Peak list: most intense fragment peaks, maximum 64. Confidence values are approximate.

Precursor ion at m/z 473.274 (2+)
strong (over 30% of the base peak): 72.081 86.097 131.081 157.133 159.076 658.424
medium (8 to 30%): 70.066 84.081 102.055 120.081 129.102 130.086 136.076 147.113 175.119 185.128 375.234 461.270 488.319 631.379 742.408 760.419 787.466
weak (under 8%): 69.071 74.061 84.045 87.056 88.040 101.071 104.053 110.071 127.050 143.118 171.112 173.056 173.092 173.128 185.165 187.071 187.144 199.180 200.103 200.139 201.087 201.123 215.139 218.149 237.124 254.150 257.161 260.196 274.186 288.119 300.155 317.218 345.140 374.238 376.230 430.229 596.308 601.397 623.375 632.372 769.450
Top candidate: SAQ[Deamidated]GILTVR
Confidence: near certain
PTMs: deamidation on Q3; Formula: C40H72N12O14; Bonds covered: 7 of 8; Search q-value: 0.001
Identified fragments: y1 175.119, y2 274.186, y3 375.234, y4 488.319, y5 601.397, y6 658.424, y7 787.466, b2 159.076, b3 288.119, b4 345.140, y2-NH3 257.161, y7-H2O 769.450, a2 131.081, internal GI-CO 143.118, internal GI 171.112, internal AQ[Deamidated]-CO 173.092, internal TV-CO 173.128, internal Q[Deamidated]G 187.071, internal LT-CO 187.144, internal AQ[Deamidated] 201.087, internal TV 201.123, internal LT 215.139, internal Q[Deamidated]GI 300.155, V immonium 72.081, T immonium 74.061, L/I immonium 86.097

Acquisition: The proteins had been digested by trypsin.